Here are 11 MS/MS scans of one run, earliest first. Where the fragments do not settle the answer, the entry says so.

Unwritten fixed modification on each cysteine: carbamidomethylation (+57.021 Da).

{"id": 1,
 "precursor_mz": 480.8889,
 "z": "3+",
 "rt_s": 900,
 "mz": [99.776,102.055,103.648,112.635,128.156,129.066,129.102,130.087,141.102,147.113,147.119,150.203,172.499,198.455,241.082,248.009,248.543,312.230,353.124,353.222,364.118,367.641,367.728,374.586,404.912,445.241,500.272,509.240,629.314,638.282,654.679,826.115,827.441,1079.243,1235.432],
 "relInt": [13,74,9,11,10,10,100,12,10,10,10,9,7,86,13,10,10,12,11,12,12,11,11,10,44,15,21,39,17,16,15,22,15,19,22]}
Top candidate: KLEEESSENM[Oxidation]TK (90%)
Mods: oxidation on M10
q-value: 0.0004
Measured neutral mass: 1439.645 Da
Order not shown by the fragments: K1-E4, N9-T11
Interpreted peaks: 102.055 [E immonium] | 129.102 [y1-18] | 130.087 [y1-17] | 147.113 [y1] | 353.222 [b3-18] | 445.241 [y4-64] | 500.272 [b4] | 509.240 [y4] | 629.314 [b5] | 638.282 [y5]

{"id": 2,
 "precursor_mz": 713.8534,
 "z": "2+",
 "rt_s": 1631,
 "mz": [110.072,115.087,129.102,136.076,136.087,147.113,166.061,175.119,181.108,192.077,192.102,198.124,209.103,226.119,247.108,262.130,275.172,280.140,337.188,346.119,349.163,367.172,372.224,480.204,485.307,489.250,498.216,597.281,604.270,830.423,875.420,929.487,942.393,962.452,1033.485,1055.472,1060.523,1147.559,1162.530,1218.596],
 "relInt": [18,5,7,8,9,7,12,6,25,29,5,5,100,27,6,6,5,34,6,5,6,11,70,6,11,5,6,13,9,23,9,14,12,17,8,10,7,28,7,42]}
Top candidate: AHASMVGCQLPQK (99%)
Mods: only the fixed ones
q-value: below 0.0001
Measured neutral mass: 1425.692 Da
Order not shown by the fragments: A1-H2, G7-Q9
Interpreted peaks: 110.072 [H immonium] | 129.102 [y1-18] | 147.113 [y1] | 181.108 [a2] | 198.124 [PQ-28 internal] | 209.103 [b2] | 226.119 [PQ internal] | 262.130 [b3-18] | 275.172 [y2] | 280.140 [b3] | 346.119 [GCQ internal] | 349.163 [b4-18] | 367.172 [b4] | 372.224 [y3] | 480.204 [b5-18] | 485.307 [y4] | 498.216 [b5] | 597.281 [b6] | 830.423 [y7] | 929.487 [y8] | 942.393 [b9] | 1055.472 [b10] | 1060.523 [y9] | 1147.559 [y10] | 1218.596 [y11]
Probable second peptide in the scan: YTEASGTLGNEER (2+), giving 175.119 [y1] | 604.270 [y5] | 875.420 [y8] | 962.452 [y9] | 1033.485 [y10] | 1162.530 [y11]

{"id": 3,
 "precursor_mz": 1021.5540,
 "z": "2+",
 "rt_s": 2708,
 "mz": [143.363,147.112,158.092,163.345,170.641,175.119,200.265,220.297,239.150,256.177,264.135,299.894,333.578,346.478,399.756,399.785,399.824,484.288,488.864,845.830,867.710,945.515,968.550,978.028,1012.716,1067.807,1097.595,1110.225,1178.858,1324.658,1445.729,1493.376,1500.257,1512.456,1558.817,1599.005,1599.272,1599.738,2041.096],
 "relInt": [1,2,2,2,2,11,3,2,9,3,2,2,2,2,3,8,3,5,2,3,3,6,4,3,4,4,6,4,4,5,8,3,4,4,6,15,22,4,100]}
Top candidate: VRVEISGLNEQNQISVTR (90%)
Mods: none
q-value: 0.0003
Measured neutral mass: 2041.093 Da
Order not shown by the fragments: V1-R2, V3-E4, S6-N9, Q11-T17
Interpreted peaks: 158.092 [y1-17] | 175.119 [y1] | 239.150 [b2-17] | 256.177 [b2] | 484.288 [b4] | 945.515 [y8] | 968.550 [b9] | 1097.595 [b10] | 1445.729 [y13] | 1558.817 [y14]

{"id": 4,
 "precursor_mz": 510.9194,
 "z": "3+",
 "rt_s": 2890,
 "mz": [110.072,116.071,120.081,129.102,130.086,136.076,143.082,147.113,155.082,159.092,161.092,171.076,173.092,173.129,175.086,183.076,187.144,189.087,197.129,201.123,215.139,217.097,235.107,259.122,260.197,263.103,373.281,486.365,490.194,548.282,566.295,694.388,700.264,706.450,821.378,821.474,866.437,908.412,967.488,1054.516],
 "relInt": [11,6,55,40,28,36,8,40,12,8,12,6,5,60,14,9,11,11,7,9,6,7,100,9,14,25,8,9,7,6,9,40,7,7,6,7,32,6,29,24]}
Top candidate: DFLTSTGDYRIDK (98%)
Mods: none
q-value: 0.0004
Measured neutral mass: 1529.736 Da
Order not shown by the fragments: D1-F2, L3-T4, G7-D8, Y9-D12
Interpreted peaks: 120.081 [F immonium] | 129.102 [y1-18] | 130.086 [y1-17] | 136.076 [Y immonium] | 147.113 [y1] | 161.092 [TS-28 internal] | 171.076 [TS-18 internal] | 187.144 [LT-28 internal] | 189.087 [TS internal] | 197.129 [LT-18 internal] | 215.139 [LT internal] | 235.107 [a2] | 263.103 [b2] | 548.282 [DYRI internal] | 694.388 [y5] | 866.437 [y7] | 967.488 [y8] | 1054.516 [y9]

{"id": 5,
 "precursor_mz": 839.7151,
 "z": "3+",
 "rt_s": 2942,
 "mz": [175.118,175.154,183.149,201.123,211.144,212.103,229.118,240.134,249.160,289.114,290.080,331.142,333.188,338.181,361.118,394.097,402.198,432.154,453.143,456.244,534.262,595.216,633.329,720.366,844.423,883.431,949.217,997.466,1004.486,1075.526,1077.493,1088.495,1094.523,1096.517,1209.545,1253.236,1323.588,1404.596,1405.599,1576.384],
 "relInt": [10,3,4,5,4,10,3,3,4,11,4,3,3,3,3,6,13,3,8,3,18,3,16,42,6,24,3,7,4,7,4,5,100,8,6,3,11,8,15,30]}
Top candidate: SSNLVAACEYVNDPNYSVNSASR (99%)
Mods: only the fixed ones
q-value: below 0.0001
Measured neutral mass: 2516.123 Da
Order not shown by the fragments: S1-N3, V5-V11, N19-S20, A21-S22
Interpreted peaks: 175.118 [y1] | 212.103 [PN internal] | 289.114 [b3] | 290.080 [CE internal] | 333.188 [y3] | 361.118 [ACE internal] | 402.198 [b4] | 432.154 [AACE internal] | 453.143 [CEY internal] | 534.262 [y5] | 633.329 [y6] | 720.366 [y7] | 883.431 [y8] | 997.466 [y9] | 1077.493 [y10-17] | 1094.523 [y10] | 1209.545 [y11] | 1323.588 [y12] | 1405.599 [b13-18]

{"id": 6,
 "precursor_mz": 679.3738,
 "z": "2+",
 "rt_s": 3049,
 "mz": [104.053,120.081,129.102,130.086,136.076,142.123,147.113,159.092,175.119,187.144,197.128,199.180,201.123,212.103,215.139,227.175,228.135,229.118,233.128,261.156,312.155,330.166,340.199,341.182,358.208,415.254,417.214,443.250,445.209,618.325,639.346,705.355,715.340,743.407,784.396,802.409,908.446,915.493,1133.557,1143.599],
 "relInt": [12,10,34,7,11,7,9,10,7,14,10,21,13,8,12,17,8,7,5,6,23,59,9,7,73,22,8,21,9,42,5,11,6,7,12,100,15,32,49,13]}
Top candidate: LTDILPSPYPNK (99%)
Mods: none
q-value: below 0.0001
Measured neutral mass: 1356.733 Da
Order not shown by the fragments: L1-T2, P8-Y9
Interpreted peaks: 129.102 [y1-18] | 130.086 [y1-17] | 136.076 [Y immonium] | 147.113 [y1] | 187.144 [a2] | 197.128 [b2-18] | 199.180 [IL-28 internal] | 201.123 [DI-28 internal] | 212.103 [PN internal] | 215.139 [b2] | 227.175 [IL internal] | 229.118 [DI internal] | 261.156 [y2] | 312.155 [b3-18] | 330.166 [b3] | 340.199 [y3-18] | 341.182 [y3-17] | 358.208 [y3] | 415.254 [a4] | 443.250 [b4] | 445.209 [PSPY internal] | 618.325 [y5] | 705.355 [y6] | 784.396 [y7-18] | 802.409 [y7] | 915.493 [y8] | 1143.599 [y10]

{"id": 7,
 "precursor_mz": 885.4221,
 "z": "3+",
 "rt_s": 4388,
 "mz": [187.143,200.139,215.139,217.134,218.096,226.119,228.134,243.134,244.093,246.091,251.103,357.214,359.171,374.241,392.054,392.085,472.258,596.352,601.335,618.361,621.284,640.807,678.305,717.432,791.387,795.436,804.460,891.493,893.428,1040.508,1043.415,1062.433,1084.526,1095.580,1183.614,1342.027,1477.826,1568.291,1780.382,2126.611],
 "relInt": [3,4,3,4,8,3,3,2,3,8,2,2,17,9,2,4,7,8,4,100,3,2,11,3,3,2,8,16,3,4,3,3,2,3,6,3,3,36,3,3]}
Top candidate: NMSGYYTLEIGNESGFSSVPFNLK (90%)
Mods: none
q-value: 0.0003
Measured neutral mass: 2653.244 Da
Order not shown by the fragments: N1-M2, S3-S14, G15-F16, P20-F21, N22-K24
Interpreted peaks: 187.143 [TL-28 internal] | 200.139 [NL-28 internal] | 215.139 [TL internal] | 218.096 [a2] | 228.134 [NL internal] | 243.134 [LE internal] | 244.093 [NE internal] | 246.091 [b2] | 357.214 [y3-17] | 359.171 [PFN internal] | 374.241 [y3] | 472.258 [PFNL internal] | 601.335 [y5-17] | 618.361 [y5] | 717.432 [y6] | 804.460 [y7] | 891.493 [y8] | 1095.580 [y10]

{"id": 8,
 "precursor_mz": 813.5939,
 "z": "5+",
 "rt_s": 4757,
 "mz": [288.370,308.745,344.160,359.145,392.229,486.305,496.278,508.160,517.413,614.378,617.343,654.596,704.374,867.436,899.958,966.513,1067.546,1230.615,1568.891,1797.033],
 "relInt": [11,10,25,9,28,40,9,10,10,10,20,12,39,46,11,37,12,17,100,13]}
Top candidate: HQDKLNELEHVNQALEDAYVFENPYTVYSMPTLR (60%) or none of these (40%)
Measured neutral mass: 4062.933 Da
Interpreted peaks: 486.305 [y4] | 617.343 [y5] | 704.374 [y6] | 867.436 [y7] | 966.513 [y8] | 1067.546 [y9] | 1230.615 [y10]

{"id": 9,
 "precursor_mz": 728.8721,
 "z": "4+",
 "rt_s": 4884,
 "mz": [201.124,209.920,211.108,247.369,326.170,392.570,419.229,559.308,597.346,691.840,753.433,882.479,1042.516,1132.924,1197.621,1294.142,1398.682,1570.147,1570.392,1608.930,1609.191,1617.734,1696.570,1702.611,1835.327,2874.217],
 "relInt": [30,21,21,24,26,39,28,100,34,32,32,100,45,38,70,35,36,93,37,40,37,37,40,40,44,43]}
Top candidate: YKVYPLYDFACPVVDSIEGVTHALR (60%) or none of these (40%)
Measured neutral mass: 2911.459 Da
Interpreted peaks: 597.346 [y5] | 753.433 [y7] | 882.479 [y8] | 1042.516 [b8] | 1197.621 [y11]

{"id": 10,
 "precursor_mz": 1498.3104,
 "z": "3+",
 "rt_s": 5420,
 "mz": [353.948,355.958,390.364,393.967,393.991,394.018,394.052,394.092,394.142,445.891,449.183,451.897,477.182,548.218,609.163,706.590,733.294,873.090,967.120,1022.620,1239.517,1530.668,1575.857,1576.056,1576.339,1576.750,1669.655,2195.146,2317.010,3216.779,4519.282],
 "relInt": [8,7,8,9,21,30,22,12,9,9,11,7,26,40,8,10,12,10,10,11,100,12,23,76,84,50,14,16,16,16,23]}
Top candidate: [Gln->pyro-Glu]-QSMFALEPVDDFDLDHWGNFEPIHSLDDPSTMMEQMER (60%) or none of these (40%)
Measured neutral mass: 4491.909 Da
Interpreted peaks: 449.183 [a4] | 477.182 [b4] | 548.218 [b5] | 1239.517 [y10] | 1669.655 [y14]

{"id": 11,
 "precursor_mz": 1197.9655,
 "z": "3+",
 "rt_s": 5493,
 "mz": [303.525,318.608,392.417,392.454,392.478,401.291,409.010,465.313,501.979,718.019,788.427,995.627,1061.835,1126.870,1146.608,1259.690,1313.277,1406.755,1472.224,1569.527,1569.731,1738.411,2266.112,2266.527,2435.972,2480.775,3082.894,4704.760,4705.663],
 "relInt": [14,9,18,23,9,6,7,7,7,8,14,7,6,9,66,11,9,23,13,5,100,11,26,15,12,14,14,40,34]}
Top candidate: IELLGETATPESIAYLDNGVVFIGSTLGDSQLIR (60%) or none of these (40%)
Measured neutral mass: 3590.875 Da
Interpreted peaks: 401.291 [y3] | 788.427 [y7] | 1146.608 [y11] | 1259.690 [y12] | 1406.755 [y13]

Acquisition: Sample organism: Schistosoma mansoni. Experimental condition: material: esophageal fragment; time: adult, 45 days after mouse infection. The protease here was trypsin.